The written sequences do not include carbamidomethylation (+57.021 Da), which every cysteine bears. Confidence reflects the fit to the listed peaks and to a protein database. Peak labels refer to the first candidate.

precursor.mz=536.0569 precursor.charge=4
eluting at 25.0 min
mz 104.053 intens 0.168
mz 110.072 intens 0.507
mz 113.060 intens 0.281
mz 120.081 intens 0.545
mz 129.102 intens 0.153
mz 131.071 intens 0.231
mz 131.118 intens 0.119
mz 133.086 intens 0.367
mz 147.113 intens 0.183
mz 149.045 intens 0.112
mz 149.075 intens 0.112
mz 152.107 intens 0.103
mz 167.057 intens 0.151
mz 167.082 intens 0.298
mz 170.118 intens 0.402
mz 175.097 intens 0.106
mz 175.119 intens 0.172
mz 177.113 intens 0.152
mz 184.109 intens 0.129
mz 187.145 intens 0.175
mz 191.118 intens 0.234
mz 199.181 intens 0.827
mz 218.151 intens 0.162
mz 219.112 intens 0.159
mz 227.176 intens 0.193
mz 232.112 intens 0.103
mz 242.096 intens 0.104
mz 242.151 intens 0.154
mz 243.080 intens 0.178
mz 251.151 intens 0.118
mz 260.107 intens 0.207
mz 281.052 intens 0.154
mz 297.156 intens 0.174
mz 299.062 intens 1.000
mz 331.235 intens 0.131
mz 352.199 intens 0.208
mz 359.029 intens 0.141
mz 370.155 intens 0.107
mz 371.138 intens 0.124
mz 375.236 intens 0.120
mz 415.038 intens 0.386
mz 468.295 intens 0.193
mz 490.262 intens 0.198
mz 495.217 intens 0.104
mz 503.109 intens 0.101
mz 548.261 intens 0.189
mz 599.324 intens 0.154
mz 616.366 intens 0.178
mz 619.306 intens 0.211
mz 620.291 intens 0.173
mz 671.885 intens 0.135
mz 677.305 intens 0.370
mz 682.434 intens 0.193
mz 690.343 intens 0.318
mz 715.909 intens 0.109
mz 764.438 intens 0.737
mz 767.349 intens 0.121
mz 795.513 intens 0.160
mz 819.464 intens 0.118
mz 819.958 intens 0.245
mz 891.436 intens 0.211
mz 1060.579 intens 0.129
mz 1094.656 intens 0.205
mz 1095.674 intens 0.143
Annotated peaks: y1 (147.113), y2 (218.151), y3 (331.235), y4 (468.295), y6 (795.513), y9 (1094.656), y10 2+ (616.366), y12 2+ (715.909), y13 2+ (764.438), b2 (227.176), y1-H2O (129.102), y11-NH3 2+ (671.885), y14-H2O 2+ (819.464), y14-NH3 2+ (819.958), a2 (199.181), int(QPA) (297.156), imm. M (104.053), imm. H (110.072)
Call: LLQMQPAQHGEIIK[+86.0368]HLAK
Estimated confidence: 90%
PTMs: hydroxyisobutyrylation on K14; Molecular formula: C96H161N27O26S; Explained intensity: 32%; Cleavages seen: 10 of 17; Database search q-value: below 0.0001; Protein's organism: Mus musculus; Neutral mass: 2140.198 Da; Order taken from the database: Q3-Q5, A7-Q8, G10-I12, I13-K14

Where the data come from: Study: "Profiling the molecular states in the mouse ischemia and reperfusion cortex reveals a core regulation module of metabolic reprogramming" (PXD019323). Biological source: Mus musculus. Digestion: trypsin. Acquisition details: instrument Q Exactive Plus, fragmentation HCD.